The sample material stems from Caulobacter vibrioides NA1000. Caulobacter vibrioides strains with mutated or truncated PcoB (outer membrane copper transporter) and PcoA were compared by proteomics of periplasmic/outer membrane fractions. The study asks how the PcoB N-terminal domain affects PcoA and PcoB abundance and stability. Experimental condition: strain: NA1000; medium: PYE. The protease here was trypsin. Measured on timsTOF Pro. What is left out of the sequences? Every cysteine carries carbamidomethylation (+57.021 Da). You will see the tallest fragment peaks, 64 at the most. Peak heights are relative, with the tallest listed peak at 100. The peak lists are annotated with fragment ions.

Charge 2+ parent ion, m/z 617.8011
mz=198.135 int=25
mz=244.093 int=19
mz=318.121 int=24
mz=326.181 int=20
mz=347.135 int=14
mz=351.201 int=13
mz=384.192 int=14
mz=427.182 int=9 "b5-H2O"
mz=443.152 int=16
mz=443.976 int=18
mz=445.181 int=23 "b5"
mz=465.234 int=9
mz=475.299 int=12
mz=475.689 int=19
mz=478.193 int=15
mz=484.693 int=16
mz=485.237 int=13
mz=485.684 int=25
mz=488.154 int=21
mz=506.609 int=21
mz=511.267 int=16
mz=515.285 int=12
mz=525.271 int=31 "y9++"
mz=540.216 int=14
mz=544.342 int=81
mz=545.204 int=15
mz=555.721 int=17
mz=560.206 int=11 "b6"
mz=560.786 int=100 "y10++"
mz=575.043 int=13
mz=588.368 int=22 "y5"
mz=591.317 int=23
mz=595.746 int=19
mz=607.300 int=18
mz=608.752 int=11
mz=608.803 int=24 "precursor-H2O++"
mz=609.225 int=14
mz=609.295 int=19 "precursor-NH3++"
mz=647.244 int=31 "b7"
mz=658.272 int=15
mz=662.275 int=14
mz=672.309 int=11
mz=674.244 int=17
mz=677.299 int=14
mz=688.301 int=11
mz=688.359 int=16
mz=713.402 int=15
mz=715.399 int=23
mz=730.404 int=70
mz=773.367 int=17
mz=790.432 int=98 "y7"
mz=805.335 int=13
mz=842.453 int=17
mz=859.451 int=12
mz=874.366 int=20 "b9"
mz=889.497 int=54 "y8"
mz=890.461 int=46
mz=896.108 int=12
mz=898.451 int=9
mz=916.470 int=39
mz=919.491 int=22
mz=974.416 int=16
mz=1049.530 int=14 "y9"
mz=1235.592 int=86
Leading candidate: GGACVDSLNITK
Reliability: highly likely, 90%
Modifications: only the fixed ones
Formula: C50H87N15O19S
Precursor error: -11.9 ppm
Intensity explained: 30%
Source protein: Stalk cross-band protein StpB (stpB, A0A0H3CAY8)
Protein positions: 122-133
Taxon: Caulobacter vibrioides
Stretches of unproven order: L8-N9, I10-K12